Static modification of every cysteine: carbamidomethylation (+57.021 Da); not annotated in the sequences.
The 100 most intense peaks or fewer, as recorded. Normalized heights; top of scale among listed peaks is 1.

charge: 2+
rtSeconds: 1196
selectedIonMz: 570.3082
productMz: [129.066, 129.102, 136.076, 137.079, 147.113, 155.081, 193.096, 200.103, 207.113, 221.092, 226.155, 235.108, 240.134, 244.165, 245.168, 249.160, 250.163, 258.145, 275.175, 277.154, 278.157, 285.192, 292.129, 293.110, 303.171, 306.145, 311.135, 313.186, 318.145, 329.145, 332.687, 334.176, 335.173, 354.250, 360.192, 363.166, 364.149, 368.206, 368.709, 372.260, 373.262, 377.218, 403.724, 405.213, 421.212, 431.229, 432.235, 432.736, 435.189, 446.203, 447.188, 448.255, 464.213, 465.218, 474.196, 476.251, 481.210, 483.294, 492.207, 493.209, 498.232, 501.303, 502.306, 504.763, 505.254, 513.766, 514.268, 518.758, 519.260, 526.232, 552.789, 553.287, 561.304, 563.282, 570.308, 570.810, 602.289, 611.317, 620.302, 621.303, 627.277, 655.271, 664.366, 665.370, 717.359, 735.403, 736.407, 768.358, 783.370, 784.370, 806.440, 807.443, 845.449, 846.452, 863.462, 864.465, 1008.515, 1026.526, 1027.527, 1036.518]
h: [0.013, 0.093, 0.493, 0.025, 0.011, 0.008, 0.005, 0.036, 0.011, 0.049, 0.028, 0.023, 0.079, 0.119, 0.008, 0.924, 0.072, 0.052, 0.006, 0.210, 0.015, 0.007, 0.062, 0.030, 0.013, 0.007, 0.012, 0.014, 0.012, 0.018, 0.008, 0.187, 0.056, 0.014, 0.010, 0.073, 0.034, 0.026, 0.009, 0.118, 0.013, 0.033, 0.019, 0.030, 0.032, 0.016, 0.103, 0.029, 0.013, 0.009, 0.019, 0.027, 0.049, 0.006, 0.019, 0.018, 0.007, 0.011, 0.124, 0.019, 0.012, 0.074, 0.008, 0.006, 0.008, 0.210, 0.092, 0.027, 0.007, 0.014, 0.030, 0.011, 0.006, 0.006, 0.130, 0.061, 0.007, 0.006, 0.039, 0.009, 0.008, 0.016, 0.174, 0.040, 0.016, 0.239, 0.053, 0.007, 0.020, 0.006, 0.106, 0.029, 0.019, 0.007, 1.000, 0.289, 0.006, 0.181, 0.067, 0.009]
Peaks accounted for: y1 +K 147.113, y2 +P 244.165, y3 +K 372.260, y4 +E 501.303, y5 +Y 664.366, y5++ 332.687, y6 +A 735.403, y6++ 368.206, y7 +A 806.440, y7++ 403.724, y8 +G 863.462, y8++ 432.235, y9 +Y 1026.526, y9++ 513.766, b2 +LY 277.154, b3 +G 334.176, b4 +A 405.213, b5 +A 476.251, b7 +YE 768.358, y1-H2O 129.102, y2-H2O 226.155, y3-H2O 354.250, y4-H2O 483.294, y8-H2O 845.449, y9-H2O 1008.515, y9-H2O++ 504.763, y9-NH3++ 505.254, a2 249.160, a4 377.218, a5 448.255, prec-H2O++ 561.304, prec++ 570.308, int GA 129.066, int YG-CO 193.096, int GAA 200.103, int AY-CO 207.113, int YG 221.092, int AY 235.108, int EK-H2O 240.134, int EK 258.145, int YGA 292.129, int YE 293.110, int AAY 306.145, int YGAA 363.166, int AYE 364.149, int AAYE 435.189, Y immonium 136.076, Y immonium isotope 137.079, y2 isotope 245.168, a2 isotope 250.163, b2 isotope 278.157, y6++ isotope 368.709, y3 isotope 373.262, y8++ isotope 432.736, y4 isotope 502.306, y9++ isotope 514.268, prec++ isotope 570.810, y5 isotope 665.370, y6 isotope 736.407, y7 isotope 807.443, y8-H2O isotope 846.452, y8 isotope 864.465, y9 isotope 1027.527
Peptide: LYGAAYEKPK (0.99)
Formula: C54H82N12O15 | Error: -0.4 ppm | Explained intensity: 89% | Backbone bonds with an ion: 9 of 9 | Observed mass: 1138.602 Da | Order taken from the database: none

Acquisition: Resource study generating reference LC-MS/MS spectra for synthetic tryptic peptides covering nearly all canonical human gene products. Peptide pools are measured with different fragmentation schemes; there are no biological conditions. The sample: run type: standard. MS2 fragmentation method: HCD. No biological sample was used; the peptides were synthesised.